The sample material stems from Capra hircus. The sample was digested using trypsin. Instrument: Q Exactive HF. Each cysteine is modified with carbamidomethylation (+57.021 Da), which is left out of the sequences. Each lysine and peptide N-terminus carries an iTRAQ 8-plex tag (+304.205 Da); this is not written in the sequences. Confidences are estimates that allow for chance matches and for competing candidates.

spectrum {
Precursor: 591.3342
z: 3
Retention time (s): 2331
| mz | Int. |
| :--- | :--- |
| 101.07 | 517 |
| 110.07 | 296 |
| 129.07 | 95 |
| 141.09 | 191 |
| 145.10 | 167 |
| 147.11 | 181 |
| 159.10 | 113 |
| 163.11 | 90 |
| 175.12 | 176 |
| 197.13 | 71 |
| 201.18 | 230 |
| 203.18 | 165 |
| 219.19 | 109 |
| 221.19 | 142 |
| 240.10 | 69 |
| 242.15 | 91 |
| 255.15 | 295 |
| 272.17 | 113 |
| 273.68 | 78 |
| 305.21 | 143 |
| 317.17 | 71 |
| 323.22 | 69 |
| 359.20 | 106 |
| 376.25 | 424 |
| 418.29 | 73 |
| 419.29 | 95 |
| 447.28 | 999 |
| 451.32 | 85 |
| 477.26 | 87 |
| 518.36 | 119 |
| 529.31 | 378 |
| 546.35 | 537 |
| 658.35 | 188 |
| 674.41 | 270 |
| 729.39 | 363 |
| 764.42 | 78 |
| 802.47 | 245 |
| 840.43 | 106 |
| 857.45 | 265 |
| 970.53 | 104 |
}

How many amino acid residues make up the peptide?
A total of 14 residues.

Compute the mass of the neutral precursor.
1770.981 Da [(m/z − 1.00728) × 3].

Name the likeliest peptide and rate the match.
AAVQQLQAEGLSPR - secure

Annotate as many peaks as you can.
101.07 is immonium Q | 175.12 is y1+ | 242.15 is int QL | 255.15 is y2-NH3+ | 272.17 is y2+ | 359.20 is y3+ | 376.25 is b1+ | 419.29 is a2+ | 447.28 is b2+ | 477.26 is y9-NH3++ | 518.36 is a3+ | 529.31 is y5+ | 546.35 is b3+ | 658.35 is y6+ | 674.41 is b4+ | 729.39 is y7+ | 802.47 is b5+ | 840.43 is y8-NH3+ | 857.45 is y8+ | 970.53 is y9+

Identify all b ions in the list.
b1, b2, b3, b4 and b5.

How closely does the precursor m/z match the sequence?
Referenced to the computed m/z of 591.3371, the error is -4.9 ppm.

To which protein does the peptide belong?
Carbonyl reductase (NADPH) (LOC102172669, A0A452DTW8), residues 45 to 58 (shared; other genes: 3).